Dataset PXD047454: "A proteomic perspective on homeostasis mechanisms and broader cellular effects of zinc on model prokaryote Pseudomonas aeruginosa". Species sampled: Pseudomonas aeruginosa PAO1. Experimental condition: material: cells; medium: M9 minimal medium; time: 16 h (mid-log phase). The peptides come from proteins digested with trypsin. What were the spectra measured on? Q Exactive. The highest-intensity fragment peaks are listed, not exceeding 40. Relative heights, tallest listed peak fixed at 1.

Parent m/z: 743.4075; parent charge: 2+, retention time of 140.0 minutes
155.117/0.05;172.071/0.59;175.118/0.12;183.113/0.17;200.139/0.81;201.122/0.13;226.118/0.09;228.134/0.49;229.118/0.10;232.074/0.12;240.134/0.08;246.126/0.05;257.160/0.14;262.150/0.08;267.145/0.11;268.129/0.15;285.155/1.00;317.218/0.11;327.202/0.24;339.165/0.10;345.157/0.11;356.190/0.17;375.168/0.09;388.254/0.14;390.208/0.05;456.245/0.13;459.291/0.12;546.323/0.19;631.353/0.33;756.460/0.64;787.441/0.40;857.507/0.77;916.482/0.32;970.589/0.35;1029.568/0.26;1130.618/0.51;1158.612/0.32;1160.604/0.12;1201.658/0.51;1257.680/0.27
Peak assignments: 317.218 [y3]; 388.254 [y4]; 459.291 [y5]; 546.323 [y6]; 756.460 [y8]; 857.507 [y9]; 970.589 [y10]; 1130.618 [y11]; 1201.658 [y12]; 172.071 [b2]; 285.155 [b3]; 356.190 [b4]; 267.145 [b3-H2O]; 268.129 [b3-NH3]; 339.165 [b4-NH3]; 257.160 [a3]; 183.113 [internal-LS-H2O]; 201.122 [internal-LS]; 232.074 [internal-AC[Carbamidomethyl]]; 345.157 [internal-LAC[Carbamidomethyl]]; 375.168 [internal-C[Carbamidomethyl]IT]
Peptide: NGLAC[Carbamidomethyl]ITPLSAAGLK 99%
Modified residues: carbamidomethylation on C5
Formula: C64H112N18O20S
Monoisotopic mass: 1484.8021 Da
Precursor mass error: -1.1 ppm
Protein: Succinate dehydrogenase iron-sulfur subunit (sdhB, Q9I3D4)
Protein positions: 69-83
Taxon: Pseudomonas aeruginosa
Precursor neutral mass: 1484.800 Da
Residues the ladder does not order: N1-G2, P8-L9, G13-K15